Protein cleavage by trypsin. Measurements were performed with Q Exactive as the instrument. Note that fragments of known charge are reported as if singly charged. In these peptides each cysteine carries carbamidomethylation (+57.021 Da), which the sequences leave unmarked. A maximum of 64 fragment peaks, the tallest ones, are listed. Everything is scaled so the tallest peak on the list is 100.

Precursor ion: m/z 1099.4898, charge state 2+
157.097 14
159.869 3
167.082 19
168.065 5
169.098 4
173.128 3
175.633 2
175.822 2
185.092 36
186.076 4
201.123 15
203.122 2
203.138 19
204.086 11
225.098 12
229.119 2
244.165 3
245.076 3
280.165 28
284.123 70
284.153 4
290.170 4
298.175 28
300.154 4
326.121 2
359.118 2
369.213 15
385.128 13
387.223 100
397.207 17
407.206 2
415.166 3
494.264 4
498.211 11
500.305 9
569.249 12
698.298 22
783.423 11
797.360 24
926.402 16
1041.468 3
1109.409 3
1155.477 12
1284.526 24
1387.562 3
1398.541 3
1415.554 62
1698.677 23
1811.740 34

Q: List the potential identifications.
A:
  SHCIAEVENDEMPADLPSLA (prob. 99%)

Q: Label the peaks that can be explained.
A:
157.097  internal PS-CO
167.082  internal PS-H2O
169.098  internal PA
173.128  internal SL-CO
185.092  internal PS
201.123  internal SL
203.138  y2
225.098  b2
229.119  internal EV
245.076  internal DE
280.165  internal LPS-H2O
284.123  internal PAD
290.170  y3
298.175  internal LPS
300.154  internal AEV
359.118  internal END
369.213  y4-H2O
385.128  b3
387.223  y4
397.207  internal PADL
415.166  internal MPAD
494.264  internal PADLP
498.211  b4
500.305  y5
569.249  b5
698.298  b6
783.423  y8
797.360  b7
926.402  b8
1155.477  b10
1387.562  a12
1415.554  b12
1698.677  b15
1811.740  b16

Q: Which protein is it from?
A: Albumin (ALB, P02768), residues 311 to 330.